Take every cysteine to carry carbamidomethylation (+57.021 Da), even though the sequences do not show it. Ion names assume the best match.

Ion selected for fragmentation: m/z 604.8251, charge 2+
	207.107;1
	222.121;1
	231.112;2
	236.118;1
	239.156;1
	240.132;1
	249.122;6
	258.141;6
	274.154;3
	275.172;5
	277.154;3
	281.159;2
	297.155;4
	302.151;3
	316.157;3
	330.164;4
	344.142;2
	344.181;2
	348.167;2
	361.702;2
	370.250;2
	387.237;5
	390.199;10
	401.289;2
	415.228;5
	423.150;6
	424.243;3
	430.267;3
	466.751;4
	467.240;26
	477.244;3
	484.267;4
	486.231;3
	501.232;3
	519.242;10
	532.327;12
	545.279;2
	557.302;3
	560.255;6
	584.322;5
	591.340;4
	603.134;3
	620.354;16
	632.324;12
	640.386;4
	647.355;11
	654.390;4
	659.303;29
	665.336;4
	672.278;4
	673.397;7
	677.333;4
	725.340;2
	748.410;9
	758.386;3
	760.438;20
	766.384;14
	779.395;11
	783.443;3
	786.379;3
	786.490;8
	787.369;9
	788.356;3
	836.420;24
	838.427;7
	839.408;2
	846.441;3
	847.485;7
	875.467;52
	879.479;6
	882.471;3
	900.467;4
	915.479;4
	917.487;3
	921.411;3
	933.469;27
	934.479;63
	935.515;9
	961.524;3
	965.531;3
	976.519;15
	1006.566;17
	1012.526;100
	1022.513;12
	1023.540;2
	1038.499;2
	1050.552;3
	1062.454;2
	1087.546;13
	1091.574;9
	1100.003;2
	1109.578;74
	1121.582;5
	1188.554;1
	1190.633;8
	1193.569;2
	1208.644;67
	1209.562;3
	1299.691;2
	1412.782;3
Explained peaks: y8+ at 1012.526 | y9+ at 1109.578 | p+ at 1208.644 | y7+ at 875.467 | y6+ at 760.438 | y4+ at 532.327 | y5+ at 647.355 | y9-H2O+ at 1091.574 | b6-H2O++ at 330.164 | y3+ at 401.289
Possible peptides:
1. VPHDLDMLLR (0.99)
Modifications: none
Molecular formula: C53H89N15O15S
Precursor error: -2.2 ppm
Explained intensity: 38%
Cleavages seen: 7 of 9
Protein: Phospholipid transfer protein (PLTP, P55058)
Organism: Homo sapiens
Measured neutral mass: 1207.636 Da
Residues the ladder does not order: L8-R10

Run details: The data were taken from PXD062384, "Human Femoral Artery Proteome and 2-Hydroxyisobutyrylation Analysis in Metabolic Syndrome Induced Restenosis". The biological source of the sample is Homo sapiens. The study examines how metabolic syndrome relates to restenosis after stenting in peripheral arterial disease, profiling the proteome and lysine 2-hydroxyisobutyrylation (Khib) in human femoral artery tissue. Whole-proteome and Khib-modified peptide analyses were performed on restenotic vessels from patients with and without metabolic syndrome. The proteins had been digested by trypsin. Data acquired on timsTOF Pro. The peak lists were processed by MaxQuant, which moves fragments of known charge to their 1+ m/z.